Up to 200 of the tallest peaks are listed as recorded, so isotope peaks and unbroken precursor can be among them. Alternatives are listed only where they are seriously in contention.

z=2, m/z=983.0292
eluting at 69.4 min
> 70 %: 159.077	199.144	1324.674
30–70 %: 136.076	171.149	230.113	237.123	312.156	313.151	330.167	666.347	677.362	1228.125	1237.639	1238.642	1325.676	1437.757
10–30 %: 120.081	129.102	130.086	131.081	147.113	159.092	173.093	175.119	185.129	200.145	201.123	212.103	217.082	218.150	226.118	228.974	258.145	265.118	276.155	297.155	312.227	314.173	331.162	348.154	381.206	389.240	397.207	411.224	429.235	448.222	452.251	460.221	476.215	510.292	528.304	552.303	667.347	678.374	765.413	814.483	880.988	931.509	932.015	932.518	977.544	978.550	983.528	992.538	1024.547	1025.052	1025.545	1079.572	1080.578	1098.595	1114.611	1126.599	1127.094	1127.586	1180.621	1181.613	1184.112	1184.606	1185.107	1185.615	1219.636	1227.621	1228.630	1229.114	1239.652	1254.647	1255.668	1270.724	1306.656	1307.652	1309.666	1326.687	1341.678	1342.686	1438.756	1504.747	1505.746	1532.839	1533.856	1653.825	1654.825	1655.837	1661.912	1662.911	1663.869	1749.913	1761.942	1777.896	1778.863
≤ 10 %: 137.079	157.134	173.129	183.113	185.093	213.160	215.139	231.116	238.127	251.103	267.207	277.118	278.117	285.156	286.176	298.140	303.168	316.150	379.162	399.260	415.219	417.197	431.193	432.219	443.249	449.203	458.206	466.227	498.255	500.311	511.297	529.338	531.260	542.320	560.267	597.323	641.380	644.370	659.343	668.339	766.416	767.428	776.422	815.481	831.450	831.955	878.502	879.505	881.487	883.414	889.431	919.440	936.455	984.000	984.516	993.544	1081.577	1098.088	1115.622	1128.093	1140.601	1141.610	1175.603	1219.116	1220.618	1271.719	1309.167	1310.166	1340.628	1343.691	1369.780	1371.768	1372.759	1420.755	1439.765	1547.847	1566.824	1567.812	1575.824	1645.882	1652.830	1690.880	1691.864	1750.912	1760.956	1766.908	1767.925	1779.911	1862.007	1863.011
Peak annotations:
m/z 147.113: y1
m/z 276.155: y2
m/z 389.240: y3
m/z 552.303: y4
m/z 666.347: y5
m/z 765.413: y6
m/z 878.502: y7
m/z 992.538: y8
m/z 1079.572: y9
m/z 1180.621: y10
m/z 1237.639: y11
m/z 1324.674: y12
m/z 1437.757: y13
m/z 1653.825: y15
m/z 1766.908: y16
m/z 199.144: b2
m/z 312.227: b3
m/z 399.260: b4
m/z 528.304: b5
m/z 641.380: b6
m/z 129.102: y1-H2O
m/z 130.086: y1-NH3
m/z 258.145: y2-H2O
m/z 1219.636: y11-H2O
m/z 1220.618: y11-NH3
m/z 1306.656: y12-H2O
m/z 510.292: b5-H2O
m/z 171.149: a2
m/z 500.311: a5
m/z 312.156: int. ISE-H2O
m/z 330.167: int. ISE
m/z 417.197: int. SELS
m/z 429.235: int. VISE
m/z 443.249: int. ISEL
m/z 136.076: immonium Y
m/z 137.079: immonium Y 13C
m/z 511.297: b5-H2O 13C
m/z 667.347: y5 13C
m/z 766.416: y6 13C
m/z 879.505: y7 13C
m/z 993.544: y8 13C
m/z 1080.578: y9 13C
m/z 1081.577: y9 13C2
m/z 1238.642: y11 13C
m/z 1239.652: y11 13C2
m/z 1307.652: y12-H2O 13C
m/z 1325.676: y12 13C
m/z 1326.687: y12 13C2
m/z 1438.756: y13 13C
m/z 1439.765: y13 13C2
m/z 1654.825: y15 13C
m/z 1655.837: y15 13C2
m/z 1767.925: y16 13C
Putative peptide: VVISELSGTSNLVNYLEK, 0.99
Modified residues: none; Calculated mass: 1964.0466 Da; Error: -1.4 ppm; Explained intensity: 38%; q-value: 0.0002; Order not shown by the fragments: none

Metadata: Conditions of this sample: organism: Metallosphaera javensis and Candidatus Micrarchaeota ARM-1; material: whole cells; treatment: co-culture with symbiont ARM-1. Cleaved with trypsin. Recorded with HCD fragmentation (instrument: Orbitrap Exploris 480).